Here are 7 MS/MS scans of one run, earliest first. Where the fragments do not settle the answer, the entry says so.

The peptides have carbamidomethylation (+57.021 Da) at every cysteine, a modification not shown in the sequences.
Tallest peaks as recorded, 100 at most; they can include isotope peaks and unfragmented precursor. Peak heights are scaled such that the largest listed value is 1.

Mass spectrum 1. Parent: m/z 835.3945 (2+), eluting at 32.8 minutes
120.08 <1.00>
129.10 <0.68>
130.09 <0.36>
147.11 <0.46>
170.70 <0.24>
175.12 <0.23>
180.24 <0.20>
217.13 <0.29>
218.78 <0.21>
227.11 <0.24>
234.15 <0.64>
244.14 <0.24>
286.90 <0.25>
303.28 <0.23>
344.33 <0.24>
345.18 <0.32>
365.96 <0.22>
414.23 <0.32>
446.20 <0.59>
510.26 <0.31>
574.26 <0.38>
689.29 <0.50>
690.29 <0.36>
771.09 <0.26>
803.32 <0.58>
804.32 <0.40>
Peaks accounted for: 120.08 -> immonium F, 129.10 -> y1-H2O, 130.09 -> y1-NH3, 147.11 -> y1, 227.11 -> b2-NH3, 234.15 -> y2, 244.14 -> b2, 345.18 -> y3-H2O, 446.20 -> b4, 510.26 -> y4, 574.26 -> b5, 689.29 -> b6, 803.32 -> b7, 804.32 -> b7 isotope
Likeliest peptide: SRSDQDNPFIFESK
P(correct): 99%

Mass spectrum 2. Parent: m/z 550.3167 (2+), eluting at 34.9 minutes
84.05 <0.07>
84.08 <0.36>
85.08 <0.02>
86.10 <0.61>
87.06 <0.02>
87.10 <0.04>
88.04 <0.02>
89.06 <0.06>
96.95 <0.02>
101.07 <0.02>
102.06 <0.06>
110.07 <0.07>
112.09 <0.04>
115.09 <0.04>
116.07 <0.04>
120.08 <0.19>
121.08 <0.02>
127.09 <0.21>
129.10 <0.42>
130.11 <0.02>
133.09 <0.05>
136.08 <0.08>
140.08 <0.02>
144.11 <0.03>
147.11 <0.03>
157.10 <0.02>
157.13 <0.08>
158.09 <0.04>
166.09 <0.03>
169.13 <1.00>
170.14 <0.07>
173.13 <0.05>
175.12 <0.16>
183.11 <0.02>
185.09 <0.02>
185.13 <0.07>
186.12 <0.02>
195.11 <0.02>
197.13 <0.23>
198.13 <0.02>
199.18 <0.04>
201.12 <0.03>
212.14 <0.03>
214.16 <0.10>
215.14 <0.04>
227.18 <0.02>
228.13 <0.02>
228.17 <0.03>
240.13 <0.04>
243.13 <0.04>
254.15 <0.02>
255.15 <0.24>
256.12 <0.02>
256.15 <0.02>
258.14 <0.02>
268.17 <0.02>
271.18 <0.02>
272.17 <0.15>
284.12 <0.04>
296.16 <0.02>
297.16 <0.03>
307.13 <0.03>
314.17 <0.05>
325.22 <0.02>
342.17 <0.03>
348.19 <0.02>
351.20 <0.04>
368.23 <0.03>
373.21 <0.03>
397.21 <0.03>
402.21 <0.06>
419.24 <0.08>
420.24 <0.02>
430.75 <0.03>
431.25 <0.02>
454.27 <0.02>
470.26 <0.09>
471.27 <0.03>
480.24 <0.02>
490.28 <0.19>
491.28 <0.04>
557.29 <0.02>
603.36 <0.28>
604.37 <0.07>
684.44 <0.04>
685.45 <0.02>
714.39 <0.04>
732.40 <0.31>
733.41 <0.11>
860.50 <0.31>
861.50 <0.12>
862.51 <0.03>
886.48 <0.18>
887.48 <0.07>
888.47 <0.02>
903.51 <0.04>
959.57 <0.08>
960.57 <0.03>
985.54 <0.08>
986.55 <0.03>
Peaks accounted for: no ion series assigned
Likeliest peptide: not identified

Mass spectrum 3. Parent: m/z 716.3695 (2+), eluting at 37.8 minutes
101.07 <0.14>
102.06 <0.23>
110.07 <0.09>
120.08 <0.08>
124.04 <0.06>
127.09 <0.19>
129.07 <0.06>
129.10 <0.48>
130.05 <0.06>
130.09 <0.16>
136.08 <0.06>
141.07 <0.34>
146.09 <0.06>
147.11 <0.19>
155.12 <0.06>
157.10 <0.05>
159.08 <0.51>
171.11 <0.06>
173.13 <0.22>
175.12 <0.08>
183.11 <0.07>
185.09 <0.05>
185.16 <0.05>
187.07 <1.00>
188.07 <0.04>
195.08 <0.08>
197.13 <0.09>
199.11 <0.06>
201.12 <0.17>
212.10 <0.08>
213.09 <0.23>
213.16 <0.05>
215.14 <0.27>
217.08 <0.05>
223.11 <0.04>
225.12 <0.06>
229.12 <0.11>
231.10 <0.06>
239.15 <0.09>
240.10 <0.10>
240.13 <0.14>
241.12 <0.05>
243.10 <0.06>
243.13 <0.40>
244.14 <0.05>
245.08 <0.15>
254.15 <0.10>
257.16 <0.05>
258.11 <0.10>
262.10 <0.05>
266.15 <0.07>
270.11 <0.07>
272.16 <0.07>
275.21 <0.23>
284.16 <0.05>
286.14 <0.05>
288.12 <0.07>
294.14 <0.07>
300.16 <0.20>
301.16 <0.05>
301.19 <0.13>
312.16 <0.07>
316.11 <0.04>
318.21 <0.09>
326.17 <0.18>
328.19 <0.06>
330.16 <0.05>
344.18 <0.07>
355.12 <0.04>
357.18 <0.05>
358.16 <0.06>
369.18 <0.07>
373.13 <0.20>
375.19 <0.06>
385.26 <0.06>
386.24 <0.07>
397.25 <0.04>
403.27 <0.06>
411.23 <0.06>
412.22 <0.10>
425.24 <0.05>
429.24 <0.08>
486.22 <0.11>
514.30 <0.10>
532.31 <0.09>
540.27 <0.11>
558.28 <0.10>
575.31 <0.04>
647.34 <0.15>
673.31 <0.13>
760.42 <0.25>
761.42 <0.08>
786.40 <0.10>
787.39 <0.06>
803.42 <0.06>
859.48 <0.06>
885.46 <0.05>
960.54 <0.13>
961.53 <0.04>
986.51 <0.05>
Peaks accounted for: no ion series assigned
Likeliest peptide: unassigned

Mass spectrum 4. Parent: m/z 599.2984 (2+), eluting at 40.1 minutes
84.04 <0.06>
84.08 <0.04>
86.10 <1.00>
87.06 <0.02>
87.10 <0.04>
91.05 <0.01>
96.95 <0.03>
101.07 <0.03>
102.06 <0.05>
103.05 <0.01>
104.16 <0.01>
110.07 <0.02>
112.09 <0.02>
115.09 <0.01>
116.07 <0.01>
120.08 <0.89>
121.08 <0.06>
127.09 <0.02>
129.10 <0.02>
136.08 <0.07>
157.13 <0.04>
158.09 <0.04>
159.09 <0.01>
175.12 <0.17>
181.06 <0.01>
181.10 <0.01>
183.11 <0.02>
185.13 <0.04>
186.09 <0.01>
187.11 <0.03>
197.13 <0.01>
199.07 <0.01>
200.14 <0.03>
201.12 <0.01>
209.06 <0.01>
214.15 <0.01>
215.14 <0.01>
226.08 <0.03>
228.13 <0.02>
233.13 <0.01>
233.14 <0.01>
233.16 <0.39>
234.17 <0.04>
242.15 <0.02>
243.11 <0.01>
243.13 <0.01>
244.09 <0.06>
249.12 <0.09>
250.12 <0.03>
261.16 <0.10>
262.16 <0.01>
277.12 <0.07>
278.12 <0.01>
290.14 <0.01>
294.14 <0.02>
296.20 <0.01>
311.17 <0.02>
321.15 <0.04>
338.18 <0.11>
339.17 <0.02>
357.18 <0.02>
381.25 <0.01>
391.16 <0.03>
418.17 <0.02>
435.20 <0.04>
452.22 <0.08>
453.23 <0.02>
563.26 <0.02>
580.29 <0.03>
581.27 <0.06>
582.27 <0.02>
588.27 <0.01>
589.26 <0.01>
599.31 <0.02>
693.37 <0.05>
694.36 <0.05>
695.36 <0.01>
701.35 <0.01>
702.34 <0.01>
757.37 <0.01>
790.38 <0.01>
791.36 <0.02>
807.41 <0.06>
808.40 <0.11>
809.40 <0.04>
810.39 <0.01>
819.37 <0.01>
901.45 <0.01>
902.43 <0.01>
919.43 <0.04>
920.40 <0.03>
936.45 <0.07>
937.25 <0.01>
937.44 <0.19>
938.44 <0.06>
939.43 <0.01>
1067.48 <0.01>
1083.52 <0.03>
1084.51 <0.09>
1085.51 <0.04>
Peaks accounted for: 84.04 -> immonium E-H2O, 86.10 -> immonium L/I, 87.06 -> immonium N, 87.10 -> immonium L/I isotope, 102.06 -> immonium E, 112.09 -> immonium R-NH3, 120.08 -> immonium F, 121.08 -> immonium F isotope, 136.08 -> immonium Y, 158.09 -> y1-NH3, 175.12 -> y1, 200.14 -> internal NL-CO, 215.14 -> internal LQ[+0.9840]-CO, 226.08 -> internal EN-H2O, 228.13 -> internal NL, 233.16 -> a2, 234.17 -> a2 isotope, 243.13 -> internal LQ[+0.9840], 244.09 -> internal EN, 249.12 -> internal FE-CO, 261.16 -> b2, 262.16 -> b2 isotope, 277.12 -> internal FE, 278.12 -> internal FE isotope, 321.15 -> y2-NH3, 338.18 -> y2, 339.17 -> y5-NH3++, 357.18 -> internal ENL, 391.16 -> internal FEN, 435.20 -> y3-NH3, 452.22 -> y3, 453.23 -> y3 isotope, 563.26 -> y4-H2O, 581.27 -> y4, 694.36 -> y5, 695.36 -> y5 isotope, 791.36 -> y6-NH3, 808.40 -> y6, 809.40 -> y6 isotope, 919.43 -> y7-H2O, 920.40 -> y7-NH3, 937.44 -> y7, 938.44 -> y7 isotope, 1067.48 -> y8-NH3, 1084.51 -> y8, 1085.51 -> y8 isotope
Likeliest peptide: IFENLQ[+0.9840]NYR
P(correct): 35%
Runners-up: LFENLQ[+0.9840]NYR, 35%; IFEN[+0.9840]LQNYR, 25%

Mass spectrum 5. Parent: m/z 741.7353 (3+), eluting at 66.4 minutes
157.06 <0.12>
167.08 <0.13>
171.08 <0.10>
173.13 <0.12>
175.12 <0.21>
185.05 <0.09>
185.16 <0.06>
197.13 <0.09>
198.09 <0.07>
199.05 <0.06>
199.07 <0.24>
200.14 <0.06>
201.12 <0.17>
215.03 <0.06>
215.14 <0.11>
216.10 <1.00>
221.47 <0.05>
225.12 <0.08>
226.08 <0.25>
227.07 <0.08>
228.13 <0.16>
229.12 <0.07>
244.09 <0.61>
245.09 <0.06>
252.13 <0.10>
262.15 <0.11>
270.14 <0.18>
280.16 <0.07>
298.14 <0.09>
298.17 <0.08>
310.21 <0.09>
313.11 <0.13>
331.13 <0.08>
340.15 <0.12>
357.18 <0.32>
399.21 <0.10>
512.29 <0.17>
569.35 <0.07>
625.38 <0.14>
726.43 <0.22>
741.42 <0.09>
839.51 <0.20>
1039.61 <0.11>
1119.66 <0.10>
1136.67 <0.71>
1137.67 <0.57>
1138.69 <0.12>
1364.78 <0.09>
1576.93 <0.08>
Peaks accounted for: 173.13 -> internal LS-CO, 175.12 -> y1, 197.13 -> internal IT-H2O, 200.14 -> internal IN-CO, 201.12 -> internal LS, 215.14 -> internal IT, 216.10 -> a2, 226.08 -> b2-H2O, 227.07 -> b2-NH3, 228.13 -> internal IN, 229.12 -> internal N[+0.9840]L, 244.09 -> b2, 245.09 -> b2 isotope, 262.15 -> y2, 280.16 -> internal LPS-H2O, 298.17 -> internal LPS, 313.11 -> internal NTN[+0.9840]-H2O, 331.13 -> internal NTN[+0.9840], 340.15 -> b3-NH3, 357.18 -> b3, 399.21 -> y3, 512.29 -> y4, 625.38 -> y5, 726.43 -> y6, 839.51 -> y7, 1039.61 -> y9, 1136.67 -> y10, 1137.67 -> y10 isotope, 1364.78 -> y12
Likeliest peptide: NELSSINTN[+0.9840]LPSLITILHSR
P(correct): 75%
Runners-up: NELSSIN[+0.9840]TNLPSLITILHSR, 15%

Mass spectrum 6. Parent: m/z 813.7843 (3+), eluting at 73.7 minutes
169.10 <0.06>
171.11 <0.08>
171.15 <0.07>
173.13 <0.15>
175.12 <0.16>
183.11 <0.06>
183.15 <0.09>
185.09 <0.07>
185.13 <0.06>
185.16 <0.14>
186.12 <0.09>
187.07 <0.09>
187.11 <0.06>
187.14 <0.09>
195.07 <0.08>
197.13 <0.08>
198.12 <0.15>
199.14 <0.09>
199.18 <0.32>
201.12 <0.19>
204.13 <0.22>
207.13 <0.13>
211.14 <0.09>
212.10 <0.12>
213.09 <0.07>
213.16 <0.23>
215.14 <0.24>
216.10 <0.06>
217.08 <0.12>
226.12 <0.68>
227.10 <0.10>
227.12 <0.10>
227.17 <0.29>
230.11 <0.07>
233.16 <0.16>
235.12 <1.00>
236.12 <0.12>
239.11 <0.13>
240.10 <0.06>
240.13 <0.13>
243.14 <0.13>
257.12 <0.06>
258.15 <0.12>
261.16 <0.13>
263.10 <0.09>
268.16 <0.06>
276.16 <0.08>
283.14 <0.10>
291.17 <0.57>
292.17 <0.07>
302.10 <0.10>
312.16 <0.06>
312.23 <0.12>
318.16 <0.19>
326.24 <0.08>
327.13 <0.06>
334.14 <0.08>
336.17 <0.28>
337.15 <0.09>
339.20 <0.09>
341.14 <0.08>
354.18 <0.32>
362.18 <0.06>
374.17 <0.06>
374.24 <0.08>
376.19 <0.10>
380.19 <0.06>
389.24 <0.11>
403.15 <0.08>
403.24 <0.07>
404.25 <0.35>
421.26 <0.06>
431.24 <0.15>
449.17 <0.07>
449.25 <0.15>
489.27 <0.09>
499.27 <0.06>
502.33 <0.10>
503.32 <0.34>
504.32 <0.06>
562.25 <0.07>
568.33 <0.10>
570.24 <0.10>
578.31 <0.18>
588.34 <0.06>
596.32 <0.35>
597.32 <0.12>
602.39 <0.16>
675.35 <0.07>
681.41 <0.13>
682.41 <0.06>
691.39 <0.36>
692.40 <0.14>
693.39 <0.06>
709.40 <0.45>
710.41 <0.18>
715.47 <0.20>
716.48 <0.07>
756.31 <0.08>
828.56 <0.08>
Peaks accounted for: 186.12 -> y2-H2O, 187.11 -> y2-NH3, 204.13 -> y2, 207.13 -> a2, 235.12 -> b2, 236.12 -> b2 isotope, 240.13 -> internal LSG-H2O, 258.15 -> internal LSG, 291.17 -> y3, 292.17 -> y3 isotope, 302.10 -> internal DAD, 312.23 -> internal LVV, 318.16 -> b3-H2O, 326.24 -> internal ILV, 334.14 -> internal ADF, 336.17 -> b3, 339.20 -> internal LPQ, 354.18 -> internal PQQ, 374.24 -> internal IFL, 376.19 -> internal DFI, 403.15 -> internal TDAD, 404.25 -> y4, 421.26 -> a4, 431.24 -> b4-H2O, 449.17 -> internal DADF, 449.25 -> b4, 489.27 -> internal DFIL, 499.27 -> internal HTIF, 503.32 -> y5, 504.32 -> y5 isotope, 568.33 -> a5, 578.31 -> b5-H2O, 596.32 -> b5, 597.32 -> b5 isotope, 602.39 -> y6, 675.35 -> b12++, 681.41 -> a6, 682.41 -> a6 isotope, 691.39 -> b6-H2O, 692.40 -> b6-H2O isotope, 709.40 -> b6, 710.41 -> b6 isotope, 715.47 -> y7, 716.48 -> y7 isotope, 828.56 -> y8
Likeliest peptide: PHTIFLPQQTDADFILVVLSGK
P(correct): 98%

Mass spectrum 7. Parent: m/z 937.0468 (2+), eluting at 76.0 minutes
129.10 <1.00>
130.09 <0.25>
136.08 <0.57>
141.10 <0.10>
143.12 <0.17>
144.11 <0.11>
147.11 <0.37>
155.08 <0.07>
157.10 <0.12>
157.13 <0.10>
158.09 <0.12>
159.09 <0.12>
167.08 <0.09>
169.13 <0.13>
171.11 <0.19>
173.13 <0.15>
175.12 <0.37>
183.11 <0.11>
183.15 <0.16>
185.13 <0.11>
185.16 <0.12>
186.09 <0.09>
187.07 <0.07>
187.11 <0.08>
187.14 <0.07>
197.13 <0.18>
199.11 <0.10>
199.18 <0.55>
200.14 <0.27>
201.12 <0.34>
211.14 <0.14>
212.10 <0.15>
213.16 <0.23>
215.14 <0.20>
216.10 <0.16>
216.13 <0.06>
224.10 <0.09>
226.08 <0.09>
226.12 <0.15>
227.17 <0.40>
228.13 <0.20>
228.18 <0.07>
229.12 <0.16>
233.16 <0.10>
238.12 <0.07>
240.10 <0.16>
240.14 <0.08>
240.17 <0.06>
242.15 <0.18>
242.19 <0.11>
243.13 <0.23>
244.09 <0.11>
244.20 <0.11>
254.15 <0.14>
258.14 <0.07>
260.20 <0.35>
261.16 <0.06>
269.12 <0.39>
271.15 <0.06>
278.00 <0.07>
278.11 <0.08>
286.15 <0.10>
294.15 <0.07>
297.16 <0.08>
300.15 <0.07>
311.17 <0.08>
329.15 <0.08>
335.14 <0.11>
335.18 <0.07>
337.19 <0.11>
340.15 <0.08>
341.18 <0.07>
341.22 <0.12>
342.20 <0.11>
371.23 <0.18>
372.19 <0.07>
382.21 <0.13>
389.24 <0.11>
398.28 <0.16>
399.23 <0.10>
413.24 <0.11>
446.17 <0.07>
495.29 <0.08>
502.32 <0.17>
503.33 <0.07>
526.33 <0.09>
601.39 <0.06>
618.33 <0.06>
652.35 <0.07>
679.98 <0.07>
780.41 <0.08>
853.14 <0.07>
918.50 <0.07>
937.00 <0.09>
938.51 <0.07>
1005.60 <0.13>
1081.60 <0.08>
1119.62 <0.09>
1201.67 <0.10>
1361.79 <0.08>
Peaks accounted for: 129.10 -> y1-H2O, 130.09 -> y1-NH3, 136.08 -> immonium Y, 147.11 -> y1, 199.18 -> a2, 227.17 -> b2, 228.18 -> b2 isotope, 242.15 -> internal GLA, 242.19 -> y2-H2O, 260.20 -> y2, 335.14 -> internal NYG, 341.22 -> internal GLAV, 342.20 -> internal VLE, 371.23 -> y3-H2O, 389.24 -> y3, 398.28 -> b3, 399.23 -> internal LK[+43.0058]N, 495.29 -> b4-NH3, 502.32 -> y4, 503.33 -> y4 isotope, 601.39 -> y5, 1005.60 -> y9, 1119.62 -> y10, 1201.67 -> b10
Likeliest peptide: LLK[+43.0058]NIENYGLAVLEIK
P(correct): 80%
Runners-up: [+43.0058]-LLKNIENYGLAVLEIK, 5%

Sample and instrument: The proteins underwent trypsin digestion. Method used for fragmentation: HCD.